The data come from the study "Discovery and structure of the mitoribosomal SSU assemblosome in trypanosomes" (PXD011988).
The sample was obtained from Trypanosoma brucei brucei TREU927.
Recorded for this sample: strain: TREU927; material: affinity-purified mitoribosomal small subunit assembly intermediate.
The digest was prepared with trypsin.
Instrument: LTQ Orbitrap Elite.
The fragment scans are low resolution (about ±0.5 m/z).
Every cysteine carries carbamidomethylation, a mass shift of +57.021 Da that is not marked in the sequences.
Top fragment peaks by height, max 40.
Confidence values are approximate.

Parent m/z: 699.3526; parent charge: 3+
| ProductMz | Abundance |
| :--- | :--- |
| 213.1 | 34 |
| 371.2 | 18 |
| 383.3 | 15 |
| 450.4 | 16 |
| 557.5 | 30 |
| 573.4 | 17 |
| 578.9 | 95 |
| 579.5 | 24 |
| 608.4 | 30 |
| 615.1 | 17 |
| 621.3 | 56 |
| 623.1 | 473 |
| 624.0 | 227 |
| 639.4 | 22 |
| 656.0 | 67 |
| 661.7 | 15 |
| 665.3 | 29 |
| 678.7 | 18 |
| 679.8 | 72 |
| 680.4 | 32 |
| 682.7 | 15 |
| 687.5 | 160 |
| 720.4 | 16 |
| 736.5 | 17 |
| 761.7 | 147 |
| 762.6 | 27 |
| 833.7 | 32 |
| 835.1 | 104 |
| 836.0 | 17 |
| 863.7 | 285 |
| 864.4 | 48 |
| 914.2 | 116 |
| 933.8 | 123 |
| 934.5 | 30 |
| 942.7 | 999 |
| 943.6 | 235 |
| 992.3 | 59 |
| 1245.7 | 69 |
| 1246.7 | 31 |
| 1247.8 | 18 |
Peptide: LVGTGFYIPPEWYNHFR
Est. probability: 99%
Mods: none
Elemental formula: C103H138N24O24
Intensity explained: 68%
Bond coverage: 8 of 16
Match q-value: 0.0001
Protein match: Uncharacterized protein (Tb05.30H13.670, Q57VB2)
Organism: Trypanosoma brucei
Measured neutral mass: 2095.036 Da
Matched peaks: 1245.7 y9, 623.1 y9^2, 679.8 y10^2, 761.7 y11^2, 835.1 y12^2, 863.7 y13^2, 914.2 y14^2, 942.7 y15^2, 992.3 y16^2, 213.1 b2, 371.2 b4, 578.9 b11-18^2, 933.8 y15-18^2 or y15-17^2, 1246.7 y9 M+1